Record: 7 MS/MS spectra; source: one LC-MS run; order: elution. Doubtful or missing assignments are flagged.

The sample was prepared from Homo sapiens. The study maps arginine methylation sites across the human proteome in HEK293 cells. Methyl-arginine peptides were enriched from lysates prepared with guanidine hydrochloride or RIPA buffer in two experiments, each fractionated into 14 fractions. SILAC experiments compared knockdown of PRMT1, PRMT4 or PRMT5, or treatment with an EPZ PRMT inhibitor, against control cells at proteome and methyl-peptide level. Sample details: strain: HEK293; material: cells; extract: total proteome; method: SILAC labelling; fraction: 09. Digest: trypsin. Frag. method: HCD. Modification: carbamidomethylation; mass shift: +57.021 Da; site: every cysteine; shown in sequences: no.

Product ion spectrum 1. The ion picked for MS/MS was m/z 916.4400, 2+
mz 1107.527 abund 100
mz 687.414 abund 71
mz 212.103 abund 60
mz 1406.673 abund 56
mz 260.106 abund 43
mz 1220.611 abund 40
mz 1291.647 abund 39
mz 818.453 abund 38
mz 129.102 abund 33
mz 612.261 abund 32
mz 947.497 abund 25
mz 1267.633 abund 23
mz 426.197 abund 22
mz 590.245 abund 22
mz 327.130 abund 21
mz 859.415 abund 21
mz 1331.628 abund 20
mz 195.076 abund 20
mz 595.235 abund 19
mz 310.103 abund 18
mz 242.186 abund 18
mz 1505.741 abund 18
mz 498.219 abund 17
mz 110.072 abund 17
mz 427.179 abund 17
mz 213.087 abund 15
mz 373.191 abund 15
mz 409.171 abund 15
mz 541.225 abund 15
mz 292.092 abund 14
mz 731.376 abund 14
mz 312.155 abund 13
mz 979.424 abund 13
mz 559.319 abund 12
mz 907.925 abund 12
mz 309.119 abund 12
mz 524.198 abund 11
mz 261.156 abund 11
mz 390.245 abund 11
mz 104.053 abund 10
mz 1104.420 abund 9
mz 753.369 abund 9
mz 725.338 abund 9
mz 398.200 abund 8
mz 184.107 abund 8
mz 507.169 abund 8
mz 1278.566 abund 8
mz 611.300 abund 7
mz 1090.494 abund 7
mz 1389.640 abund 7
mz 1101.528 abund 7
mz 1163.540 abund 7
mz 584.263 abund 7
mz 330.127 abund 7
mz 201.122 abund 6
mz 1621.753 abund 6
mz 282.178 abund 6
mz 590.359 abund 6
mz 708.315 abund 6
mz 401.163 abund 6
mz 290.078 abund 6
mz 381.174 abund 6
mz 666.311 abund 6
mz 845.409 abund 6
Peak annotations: y3 390.25; y5 590.36; y6 687.41; y7 818.45; y8 947.50; y9 1107.53; y10 1220.61; y11 1291.65; y12 1406.67; y13 1505.74; y13²⁺ 753.37; y15²⁺ 859.42; b2 212.10; b3 327.13; b4 426.20; b5 541.23; b6 612.26; b7 725.34; y1-H2O 129.10; y9-NH3 1090.49; y12-NH3 1389.64; b2-NH3 195.08; b3-H2O 309.12; b3-NH3 310.10; b4-NH3 409.17; b5-NH3 524.20; b6-NH3 595.24; b7-NH3 708.32; a2 184.11; a4 398.20; a6 584.26; precursor-NH3²⁺ 907.93; int. SL 201.12; int. PD 213.09; int. CE 290.08; int. PDV 312.16; int. DVD 330.13; int. DVDA 401.16; int. PDVD 427.18; int. PDVDA 498.22; int. PDVDAI 611.30; M immonium 104.05
Best match: NPDVDAICEMPSLSRK, secure
PTMs: only the fixed ones
Matched intensity: 75%
Cleavages seen: 12 of 15

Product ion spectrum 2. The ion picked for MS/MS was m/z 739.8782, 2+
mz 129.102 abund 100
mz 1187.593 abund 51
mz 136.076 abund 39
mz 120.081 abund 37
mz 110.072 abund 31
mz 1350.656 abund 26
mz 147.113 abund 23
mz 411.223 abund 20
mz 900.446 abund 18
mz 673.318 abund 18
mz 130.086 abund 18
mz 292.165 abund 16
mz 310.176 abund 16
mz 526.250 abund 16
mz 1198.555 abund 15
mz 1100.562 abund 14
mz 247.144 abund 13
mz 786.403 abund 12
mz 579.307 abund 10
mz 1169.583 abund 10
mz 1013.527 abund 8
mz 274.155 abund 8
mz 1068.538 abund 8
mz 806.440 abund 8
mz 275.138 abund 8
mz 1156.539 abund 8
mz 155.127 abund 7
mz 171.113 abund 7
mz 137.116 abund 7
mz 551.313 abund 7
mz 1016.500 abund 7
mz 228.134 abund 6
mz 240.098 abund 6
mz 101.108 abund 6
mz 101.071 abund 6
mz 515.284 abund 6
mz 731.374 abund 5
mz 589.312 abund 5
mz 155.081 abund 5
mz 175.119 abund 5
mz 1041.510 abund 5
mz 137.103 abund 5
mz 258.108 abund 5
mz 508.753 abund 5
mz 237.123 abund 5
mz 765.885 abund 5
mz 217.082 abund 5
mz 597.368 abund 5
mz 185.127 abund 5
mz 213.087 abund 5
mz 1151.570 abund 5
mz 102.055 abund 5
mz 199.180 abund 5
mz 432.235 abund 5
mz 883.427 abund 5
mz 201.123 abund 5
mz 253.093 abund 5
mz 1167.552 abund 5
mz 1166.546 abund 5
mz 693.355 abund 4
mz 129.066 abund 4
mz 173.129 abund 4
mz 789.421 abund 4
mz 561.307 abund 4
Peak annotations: y1 147.11; y2 310.18; y3 411.22; y4 526.25; y5 673.32; y6 786.40; y7 900.45; y8 1013.53; y9 1100.56; y10 1187.59; y11 1350.66; b2 292.17; b5 579.31; b6 693.36; b7 806.44; b9 1068.54; b10 1169.58; y1-H2O 129.10; y1-NH3 130.09; y7-NH3 883.43; b2-H2O 274.16; b2-NH3 275.14; b5-H2O 561.31; b10-H2O 1151.57; a1 101.11; int. SL-CO 173.13; int. SL 201.12; int. DT 217.08; int. LN 228.13; F immonium 120.08; Y immonium 136.08
Best match: KYSSLNLFDTYK, secure
PTMs: none
Matched intensity: 70%
Cleavages seen: 11 of 11

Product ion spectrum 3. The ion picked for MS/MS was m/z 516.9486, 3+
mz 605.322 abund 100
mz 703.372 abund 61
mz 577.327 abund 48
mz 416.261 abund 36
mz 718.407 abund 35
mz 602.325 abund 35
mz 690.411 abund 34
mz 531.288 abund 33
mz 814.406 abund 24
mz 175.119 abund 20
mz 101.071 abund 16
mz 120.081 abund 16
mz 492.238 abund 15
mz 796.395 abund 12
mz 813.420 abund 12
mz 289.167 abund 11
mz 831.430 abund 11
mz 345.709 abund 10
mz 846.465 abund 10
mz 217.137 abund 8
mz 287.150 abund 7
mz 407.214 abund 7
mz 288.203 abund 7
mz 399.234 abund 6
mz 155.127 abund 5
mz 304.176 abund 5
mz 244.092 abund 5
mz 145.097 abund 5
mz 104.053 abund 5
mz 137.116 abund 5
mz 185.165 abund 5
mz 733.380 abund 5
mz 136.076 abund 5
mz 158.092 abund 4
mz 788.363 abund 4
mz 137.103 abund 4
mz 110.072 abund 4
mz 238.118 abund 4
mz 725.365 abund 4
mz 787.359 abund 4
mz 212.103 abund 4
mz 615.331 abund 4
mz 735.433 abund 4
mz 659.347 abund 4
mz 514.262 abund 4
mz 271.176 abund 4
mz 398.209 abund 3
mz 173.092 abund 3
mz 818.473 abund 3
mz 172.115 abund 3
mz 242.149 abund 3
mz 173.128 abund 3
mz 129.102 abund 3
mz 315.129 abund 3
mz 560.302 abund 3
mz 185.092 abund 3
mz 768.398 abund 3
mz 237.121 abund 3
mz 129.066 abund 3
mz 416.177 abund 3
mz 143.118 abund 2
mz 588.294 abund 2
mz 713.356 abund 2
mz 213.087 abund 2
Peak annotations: y1 175.12; y2 288.20; y3 416.26; y4 531.29; y5 602.33; y6 703.37; y7 831.43; b2 304.18; b4 492.24; b5 605.32; b6 718.41; b7 846.47; y1-NH3 158.09; y2-NH3 271.18; y3-NH3 399.23; y4-NH3 514.26; y7-H2O 813.42; y7-NH3 814.41; y7-H2O²⁺ 407.21; b2-NH3 287.15; b5-NH3 588.29; a5 577.33; a6 690.41; a7 818.47; int. TA-CO 145.10; int. TA 173.09; int. IQ 242.15; int. DQ 244.09; int. ADQ 315.13; int. QTAD 416.18; Q immonium 101.07; M immonium 104.05; F immonium 120.08
Best match: FRMGLIQTADQLR, secure
PTMs: none
Matched intensity: 81%
Cleavages seen: 10 of 12

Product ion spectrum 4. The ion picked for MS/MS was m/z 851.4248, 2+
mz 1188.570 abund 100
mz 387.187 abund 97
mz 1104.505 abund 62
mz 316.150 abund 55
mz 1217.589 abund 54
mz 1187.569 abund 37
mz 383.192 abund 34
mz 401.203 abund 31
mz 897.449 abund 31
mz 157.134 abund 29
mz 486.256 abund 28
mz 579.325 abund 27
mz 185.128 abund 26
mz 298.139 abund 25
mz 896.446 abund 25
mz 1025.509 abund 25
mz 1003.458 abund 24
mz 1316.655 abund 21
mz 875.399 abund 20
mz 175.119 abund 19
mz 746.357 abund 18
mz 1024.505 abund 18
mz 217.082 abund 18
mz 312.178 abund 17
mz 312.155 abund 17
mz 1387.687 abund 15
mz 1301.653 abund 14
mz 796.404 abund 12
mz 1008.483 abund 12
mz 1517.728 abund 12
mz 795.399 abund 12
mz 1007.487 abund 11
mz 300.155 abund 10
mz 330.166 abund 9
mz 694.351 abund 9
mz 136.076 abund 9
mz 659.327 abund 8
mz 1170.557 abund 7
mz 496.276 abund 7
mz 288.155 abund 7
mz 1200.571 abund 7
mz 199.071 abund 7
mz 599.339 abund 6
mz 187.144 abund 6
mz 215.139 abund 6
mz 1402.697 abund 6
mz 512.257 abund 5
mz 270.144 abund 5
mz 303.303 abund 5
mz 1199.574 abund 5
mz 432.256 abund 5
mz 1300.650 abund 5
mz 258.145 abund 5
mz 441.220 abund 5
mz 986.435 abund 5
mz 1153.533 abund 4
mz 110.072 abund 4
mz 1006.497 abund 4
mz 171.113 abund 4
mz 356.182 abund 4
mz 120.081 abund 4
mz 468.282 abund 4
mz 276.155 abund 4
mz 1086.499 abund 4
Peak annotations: y1 175.12; y4 432.26; y5 579.33; y6 694.35; y7 795.40; y8 896.45; y9 1024.51; y10 1187.57; y11 1300.65; b2 185.13; b3 300.16; b4 401.20; y9-H2O 1006.50; b4-H2O 383.19; b5-H2O 496.28; a2 157.13; int. SGI 258.15; int. IDT-H2O 312.16; int. IDT 330.17; F immonium 120.08; Y immonium 136.08; y7+i 796.40; y8+i 897.45; y9+i 1025.51; y10+i 1188.57; y11+i 1301.65
Best match: AIDTIYQTTDFSGIR via the M+1 peak, probable
PTMs: none
Matched intensity: 46%
Cleavages seen: 11 of 14

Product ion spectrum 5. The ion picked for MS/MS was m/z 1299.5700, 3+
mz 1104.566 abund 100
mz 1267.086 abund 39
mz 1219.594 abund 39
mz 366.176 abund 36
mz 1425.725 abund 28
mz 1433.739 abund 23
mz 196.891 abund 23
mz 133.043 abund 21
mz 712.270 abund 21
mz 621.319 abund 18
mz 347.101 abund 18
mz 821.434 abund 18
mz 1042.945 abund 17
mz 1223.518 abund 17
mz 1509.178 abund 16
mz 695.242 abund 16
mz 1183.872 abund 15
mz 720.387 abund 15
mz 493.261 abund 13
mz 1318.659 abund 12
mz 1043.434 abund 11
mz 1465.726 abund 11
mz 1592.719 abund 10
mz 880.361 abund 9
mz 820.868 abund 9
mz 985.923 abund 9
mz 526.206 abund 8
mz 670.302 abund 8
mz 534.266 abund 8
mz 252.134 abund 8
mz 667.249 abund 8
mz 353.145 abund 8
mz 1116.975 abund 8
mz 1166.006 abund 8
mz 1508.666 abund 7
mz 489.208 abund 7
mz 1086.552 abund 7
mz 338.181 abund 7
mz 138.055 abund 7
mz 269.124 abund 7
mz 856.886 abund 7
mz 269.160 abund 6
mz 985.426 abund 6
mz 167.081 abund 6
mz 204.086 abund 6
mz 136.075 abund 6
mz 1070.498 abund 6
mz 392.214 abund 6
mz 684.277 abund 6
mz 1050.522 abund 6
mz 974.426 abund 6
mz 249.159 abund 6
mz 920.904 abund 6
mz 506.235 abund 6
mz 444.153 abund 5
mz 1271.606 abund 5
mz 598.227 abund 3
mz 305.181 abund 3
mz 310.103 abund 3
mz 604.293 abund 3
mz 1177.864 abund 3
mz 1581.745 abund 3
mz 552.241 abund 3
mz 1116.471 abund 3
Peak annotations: y3 305.18; y4 392.21; y5 493.26; y6 621.32; y7 720.39; y8 821.43; y10 1104.57; y11 1219.59; y12 1318.66; y13 1465.73; y28²⁺ 1508.67; y30²⁺ 1592.72; y34³⁺ 1183.87; b3 347.10; b4 444.15; b6 598.23; b7 712.27; b9 880.36; y6-NH3 604.29; y10-H2O 1086.55; b7-NH3 695.24; a7 684.28; int. PPG 252.13; int. PGN 269.12; int. PPGN 366.18; int. PPGNPA 534.27; C(cam) immonium 133.04; y28²⁺+i 1509.18
Best match: ADCPPGNPAPTSNHGPDATEAEEDFVDPWTVQTSSAK via the M+1 peak, probable
PTMs: only the fixed ones
Matched intensity: 57%
Cleavages seen: 15 of 36

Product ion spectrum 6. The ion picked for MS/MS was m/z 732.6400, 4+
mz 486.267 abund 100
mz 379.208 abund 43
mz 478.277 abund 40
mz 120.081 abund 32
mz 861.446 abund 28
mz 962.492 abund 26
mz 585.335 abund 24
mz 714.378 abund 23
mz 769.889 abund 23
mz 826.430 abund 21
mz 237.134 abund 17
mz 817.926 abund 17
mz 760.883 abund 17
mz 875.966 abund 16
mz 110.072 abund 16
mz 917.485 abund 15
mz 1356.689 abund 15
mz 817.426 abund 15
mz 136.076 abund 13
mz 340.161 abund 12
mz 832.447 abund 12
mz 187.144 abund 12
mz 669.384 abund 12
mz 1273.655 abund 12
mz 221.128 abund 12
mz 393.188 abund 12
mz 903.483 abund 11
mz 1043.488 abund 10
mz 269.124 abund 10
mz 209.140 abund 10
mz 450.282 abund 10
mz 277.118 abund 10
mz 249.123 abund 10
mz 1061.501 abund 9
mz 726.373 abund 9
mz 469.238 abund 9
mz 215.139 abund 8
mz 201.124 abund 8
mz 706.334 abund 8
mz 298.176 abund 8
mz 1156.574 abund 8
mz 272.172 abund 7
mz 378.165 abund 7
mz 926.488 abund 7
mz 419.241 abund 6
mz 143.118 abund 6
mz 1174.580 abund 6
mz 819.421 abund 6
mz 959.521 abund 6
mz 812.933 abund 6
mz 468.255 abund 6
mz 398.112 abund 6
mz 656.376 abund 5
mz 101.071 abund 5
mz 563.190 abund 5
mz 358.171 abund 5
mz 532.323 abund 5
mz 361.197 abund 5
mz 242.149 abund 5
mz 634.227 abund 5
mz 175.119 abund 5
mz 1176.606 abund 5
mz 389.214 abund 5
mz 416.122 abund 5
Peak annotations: y4 389.21; y5 486.27; y6 585.34; y7 714.38; y9 962.49; b2 242.15; b3 379.21; b4 478.28; b13²⁺ 726.37; b14²⁺ 769.89; b15²⁺ 826.43; b16²⁺ 875.97; b17²⁺ 926.49; y2-NH3 201.12; y5-NH3 469.24; b3-H2O 361.20; b14-H2O²⁺ 760.88; b15-H2O²⁺ 817.43; b17-H2O²⁺ 917.49; a4 450.28; int. TI-CO 187.14; int. HV-CO 209.14; int. TI 215.14; int. TF-CO 221.13; int. HV 237.13; int. TF 249.12; int. PGN 269.12; int. FE 277.12; int. PGNA 340.16; int. TFE 378.17; Q immonium 101.07; H immonium 110.07; F immonium 120.08; b15-H2O²⁺+i 817.93
Best match: LQHVPGTQPHLDQSIVTITFEVPGNAK via the M+1 peak, probable
PTMs: none
Matched intensity: 70%
Cleavages seen: 13 of 26

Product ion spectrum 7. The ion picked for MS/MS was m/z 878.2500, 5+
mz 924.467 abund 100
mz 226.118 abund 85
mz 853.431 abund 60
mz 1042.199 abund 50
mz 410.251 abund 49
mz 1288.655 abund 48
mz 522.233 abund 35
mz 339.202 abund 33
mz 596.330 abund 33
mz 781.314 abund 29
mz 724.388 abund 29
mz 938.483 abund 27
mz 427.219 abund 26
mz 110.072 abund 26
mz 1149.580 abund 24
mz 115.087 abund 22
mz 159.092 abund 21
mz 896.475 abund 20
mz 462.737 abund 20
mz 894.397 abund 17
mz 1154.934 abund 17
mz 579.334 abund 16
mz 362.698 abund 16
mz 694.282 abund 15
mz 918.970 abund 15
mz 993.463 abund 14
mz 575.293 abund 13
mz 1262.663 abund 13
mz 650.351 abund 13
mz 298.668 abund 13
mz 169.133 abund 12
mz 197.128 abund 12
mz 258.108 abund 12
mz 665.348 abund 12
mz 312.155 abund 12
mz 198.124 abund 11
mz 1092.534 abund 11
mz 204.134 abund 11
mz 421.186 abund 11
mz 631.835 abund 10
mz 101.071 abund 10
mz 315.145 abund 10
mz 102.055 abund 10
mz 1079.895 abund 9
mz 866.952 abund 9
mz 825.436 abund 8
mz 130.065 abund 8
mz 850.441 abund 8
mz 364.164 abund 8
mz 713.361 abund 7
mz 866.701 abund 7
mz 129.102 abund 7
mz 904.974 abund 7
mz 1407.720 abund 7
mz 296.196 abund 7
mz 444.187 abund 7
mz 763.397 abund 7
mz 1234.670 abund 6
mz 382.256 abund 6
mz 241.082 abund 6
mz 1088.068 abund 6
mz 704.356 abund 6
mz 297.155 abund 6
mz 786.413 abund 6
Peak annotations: y2 204.13; y3 364.16; y4 421.19; y5 522.23; y7 694.28; y8 781.31; y9 894.40; y10 993.46; y11 1092.53; y13 1288.66; y14²⁺ 713.36; y26²⁺ 1407.72; b4 410.25; b5 596.33; b5²⁺ 298.67; b6 724.39; b6²⁺ 362.70; b7 853.43; b7²⁺ 427.22; b8 924.47; b8²⁺ 462.74; b10 1149.58; b10²⁺ 575.29; b11 1262.66; b11²⁺ 631.84; y1-H2O 129.10; y14-H2O²⁺ 704.36; a4 382.26; a7 825.44; a8 896.48; a11 1234.67; int. PV-CO 169.13; int. PV 197.13; int. PQ-CO 198.12; int. PQ 226.12; int. QE 258.11; int. PVV 296.20; int. APQ 297.16; int. PVD 312.16; int. WQ 315.15; int. PQL 339.20; int. WQE 444.19; int. PQLPVD 650.35; Q immonium 101.07; E immonium 102.06; H immonium 110.07; W immonium 159.09
Best match: RGPVWQEAPQLPVDPHRDTILN(+0.98)AIEQHPVVVISGDTGCGK, uncertain; RGPVWQEAPQLPVDPHRDTILNAIEQ(+0.98)HPVVVISGDTGCGK, outside chance; RGPVWQEAPQLPVDPHRDTILNAIEQHPVVVISGDTGCGK via the M+1 peak, outside chance